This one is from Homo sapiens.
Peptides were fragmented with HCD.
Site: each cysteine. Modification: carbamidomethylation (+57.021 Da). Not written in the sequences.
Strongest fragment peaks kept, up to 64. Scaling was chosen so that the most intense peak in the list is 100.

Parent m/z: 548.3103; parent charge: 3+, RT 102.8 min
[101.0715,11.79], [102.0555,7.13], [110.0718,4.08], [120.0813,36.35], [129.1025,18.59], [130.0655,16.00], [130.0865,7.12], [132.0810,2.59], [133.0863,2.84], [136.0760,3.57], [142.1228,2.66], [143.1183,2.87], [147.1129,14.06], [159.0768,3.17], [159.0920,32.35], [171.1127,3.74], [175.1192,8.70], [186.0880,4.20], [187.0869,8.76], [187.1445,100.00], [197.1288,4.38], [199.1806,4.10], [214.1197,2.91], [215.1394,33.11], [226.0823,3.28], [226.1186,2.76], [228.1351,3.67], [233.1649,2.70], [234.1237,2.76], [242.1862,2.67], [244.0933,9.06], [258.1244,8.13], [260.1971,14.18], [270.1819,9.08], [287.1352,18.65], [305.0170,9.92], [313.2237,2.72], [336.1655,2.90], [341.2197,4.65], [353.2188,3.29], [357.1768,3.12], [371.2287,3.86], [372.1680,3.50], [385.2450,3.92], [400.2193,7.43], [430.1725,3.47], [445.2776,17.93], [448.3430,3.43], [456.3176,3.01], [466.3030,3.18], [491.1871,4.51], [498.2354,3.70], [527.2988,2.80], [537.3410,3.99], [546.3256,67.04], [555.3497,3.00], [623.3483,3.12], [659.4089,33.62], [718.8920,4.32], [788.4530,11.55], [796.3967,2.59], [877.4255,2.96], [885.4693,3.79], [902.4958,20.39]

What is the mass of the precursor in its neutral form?
1641.909 Da, calculated as (m/z − 1.00728) × 3.

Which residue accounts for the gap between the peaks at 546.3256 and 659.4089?
Between the peaks lies a gap of 113.0833, matching leucine or isoleucine (L/I), for which the residue mass is 113.0841.

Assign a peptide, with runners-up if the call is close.
TILGVAWNEITGQIK (99%)

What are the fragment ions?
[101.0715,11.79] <imm Q>, [102.0555,7.13] <imm E>, [110.0718,4.08] <n/a>, [120.0813,36.35] <n/a>, [129.1025,18.59] <y1-H2O>, [130.0655,16.00] <n/a>, [130.0865,7.12] <y1-NH3>, [132.0810,2.59] <n/a>, [133.0863,2.84] <n/a>, [136.0760,3.57] <n/a>, [142.1228,2.66] <n/a>, [143.1183,2.87] <LG-CO internal>, [147.1129,14.06] <y1>, [159.0768,3.17] <TG internal>, [159.0920,32.35] <imm W>, [171.1127,3.74] <LG internal>, [175.1192,8.70] <n/a>, [186.0880,4.20] <GQ internal>, [187.0869,8.76] <n/a>, [187.1445,100.00] <a2>, [197.1288,4.38] <b2-H2O>, [199.1806,4.10] <n/a>, [214.1197,2.91] <n/a>, [215.1394,33.11] <b2>, [226.0823,3.28] <NE-H2O internal>, [226.1186,2.76] <n/a>, [228.1351,3.67] <GVA internal>, [233.1649,2.70] <n/a>, [234.1237,2.76] <n/a>, [242.1862,2.67] <y2-H2O>, [244.0933,9.06] <NE internal>, [258.1244,8.13] <AW internal>, [260.1971,14.18] <y2>, [270.1819,9.08] <LGV internal>, [287.1352,18.65] <TGQ internal>, [305.0170,9.92] <n/a>, [313.2237,2.72] <n/a>, [336.1655,2.90] <n/a>, [341.2197,4.65] <LGVA internal>, [353.2188,3.29] <n/a>, [357.1768,3.12] <NEI internal>, [371.2287,3.86] <y3-NH3>, [372.1680,3.50] <AWN internal>, [385.2450,3.92] <b4>, [400.2193,7.43] <ITGQ internal>, [430.1725,3.47] <WNE internal>, [445.2776,17.93] <y4>, [448.3430,3.43] <n/a>, [456.3176,3.01] <n/a>, [466.3030,3.18] <b5-H2O>, [491.1871,4.51] <n/a>, [498.2354,3.70] <n/a>, [527.2988,2.80] <n/a>, [537.3410,3.99] <b6-H2O>, [546.3256,67.04] <y5>, [555.3497,3.00] <b6>, [623.3483,3.12] <n/a>, [659.4089,33.62] <y6>, [718.8920,4.32] <n/a>, [788.4530,11.55] <y7>, [796.3967,2.59] <n/a>, [877.4255,2.96] <n/a>, [885.4693,3.79] <y8-NH3>, [902.4958,20.39] <y8>

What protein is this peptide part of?
Ufm1-specific protease 2 (UFSP2, Q9NUQ7), residues 407 to 421.

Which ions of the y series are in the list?
y1, y2, y4, y5, y6, y7 and y8.

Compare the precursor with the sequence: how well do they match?
Taking 548.3103 as the calculated m/z, the error equals 0.0 ppm.